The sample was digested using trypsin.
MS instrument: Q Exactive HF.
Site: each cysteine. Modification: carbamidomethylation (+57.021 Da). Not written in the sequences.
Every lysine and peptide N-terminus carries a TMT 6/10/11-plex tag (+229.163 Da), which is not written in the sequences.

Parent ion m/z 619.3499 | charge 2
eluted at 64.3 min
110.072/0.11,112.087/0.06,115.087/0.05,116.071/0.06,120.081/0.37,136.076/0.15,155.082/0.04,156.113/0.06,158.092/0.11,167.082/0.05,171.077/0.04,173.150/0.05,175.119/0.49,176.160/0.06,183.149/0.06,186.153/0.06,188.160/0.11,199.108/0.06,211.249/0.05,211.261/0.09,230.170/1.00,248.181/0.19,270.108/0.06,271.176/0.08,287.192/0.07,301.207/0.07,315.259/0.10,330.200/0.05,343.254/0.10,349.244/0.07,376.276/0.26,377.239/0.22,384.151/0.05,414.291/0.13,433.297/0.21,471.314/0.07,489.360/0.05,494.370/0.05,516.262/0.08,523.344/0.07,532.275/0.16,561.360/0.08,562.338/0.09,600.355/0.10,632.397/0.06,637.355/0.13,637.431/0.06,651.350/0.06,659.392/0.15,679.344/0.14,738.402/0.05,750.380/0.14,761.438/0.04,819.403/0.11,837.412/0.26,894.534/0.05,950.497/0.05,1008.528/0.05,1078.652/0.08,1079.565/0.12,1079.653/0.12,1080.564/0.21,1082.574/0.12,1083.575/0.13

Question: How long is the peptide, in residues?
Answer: 9 residues in total.

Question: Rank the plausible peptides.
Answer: GMNFASILR
Reliability: 99%
Alternative assignments: none

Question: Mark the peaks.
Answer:
* 112.09 = R-NH3 immonium
* 120.08 = F immonium
* 158.09 = y1-NH3
* 175.12 = y1
* 230.17 = intact tag
* 271.18 = y2-NH3
* 287.19 = b1
* 532.28 = b3
* 651.35 = a4
* 679.34 = b4
* 750.38 = b5
* 819.40 = b6-H2O
* 837.41 = b6
* 950.50 = b7

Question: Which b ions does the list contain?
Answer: b1, b3, b4, b5, b6 and b7.